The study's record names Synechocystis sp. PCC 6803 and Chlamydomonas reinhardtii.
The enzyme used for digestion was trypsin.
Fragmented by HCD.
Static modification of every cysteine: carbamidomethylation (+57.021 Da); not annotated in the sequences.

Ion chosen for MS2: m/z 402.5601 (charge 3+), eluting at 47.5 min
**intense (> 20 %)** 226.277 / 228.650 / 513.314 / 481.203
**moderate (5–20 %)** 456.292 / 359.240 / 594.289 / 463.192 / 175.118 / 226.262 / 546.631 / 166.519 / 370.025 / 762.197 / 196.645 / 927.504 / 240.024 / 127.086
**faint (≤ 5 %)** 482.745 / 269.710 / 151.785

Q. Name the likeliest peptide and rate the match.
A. {"EVHDLVGPAIR": 0.99}

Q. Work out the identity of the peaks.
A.
175.118: y1
359.240: y3
456.292: y4
228.650: y4++
513.314: y5
481.203: b4
594.289: b5
463.192: b4-H2O

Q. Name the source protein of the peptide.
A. Centrosomal protein of 104 kDa (CHLRE_10g431150v5, A0A2K3D9W0, Chlamydomonas reinhardtii), residues 656 to 666.

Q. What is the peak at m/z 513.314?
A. m/z 513.314 is labelled y5, which refers to the last 5 residues (GPAIR), charge 1+.

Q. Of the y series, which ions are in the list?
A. y1, y3, y4 and y5.

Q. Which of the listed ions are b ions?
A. b4 and b5.